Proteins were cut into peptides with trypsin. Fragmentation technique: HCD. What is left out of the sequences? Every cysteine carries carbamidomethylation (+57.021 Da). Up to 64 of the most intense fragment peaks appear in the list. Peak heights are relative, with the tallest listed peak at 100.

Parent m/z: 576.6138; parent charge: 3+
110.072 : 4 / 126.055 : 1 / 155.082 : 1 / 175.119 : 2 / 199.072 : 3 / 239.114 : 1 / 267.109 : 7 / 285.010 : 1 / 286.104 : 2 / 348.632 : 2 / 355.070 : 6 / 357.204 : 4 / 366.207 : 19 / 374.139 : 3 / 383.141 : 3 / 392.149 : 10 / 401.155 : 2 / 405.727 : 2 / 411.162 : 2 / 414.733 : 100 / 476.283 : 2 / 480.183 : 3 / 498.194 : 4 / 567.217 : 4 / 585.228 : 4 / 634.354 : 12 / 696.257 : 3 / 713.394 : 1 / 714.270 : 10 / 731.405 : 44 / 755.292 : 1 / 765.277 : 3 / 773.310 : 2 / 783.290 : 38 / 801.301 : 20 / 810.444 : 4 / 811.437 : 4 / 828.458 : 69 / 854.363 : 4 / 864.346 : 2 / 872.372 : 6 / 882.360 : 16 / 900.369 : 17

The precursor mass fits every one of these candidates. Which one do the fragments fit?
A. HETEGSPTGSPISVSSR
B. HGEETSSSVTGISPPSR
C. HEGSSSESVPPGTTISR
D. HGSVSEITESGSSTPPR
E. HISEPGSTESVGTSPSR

C fits best. Matched fragment ions of the b and y series: 2 for A, 3 for B, 15 for C, 1 for D and 1 for E.

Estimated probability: 99%
Ion assignments: 414.733 = y8²⁺, 828.458 = y8, 731.405 = y7, 783.290 = b8-H2O, 801.301 = b8, 366.207 = y7²⁺, 900.369 = b9, 882.360 = b9-H2O, 634.354 = y6, 714.270 = b7, 392.149 = b8-H2O²⁺, 267.109 = b2, 872.372 = a9, 585.228 = b6, 357.204 = y7-H2O²⁺, 811.437 = y8-NH3, 498.194 = b5, 110.072 = imm. H, 567.217 = b6-H2O, 810.444 = y8-H2O, 696.257 = b7-H2O, 480.183 = b5-H2O, 476.283 = y4, 773.310 = a8, 411.162 = b4, 401.155 = b8²⁺, 405.727 = y8-H2O²⁺, 175.119 = y1, 348.632 = b7-H2O²⁺, 155.082 = internal PG, 713.394 = y7-H2O, 239.114 = a2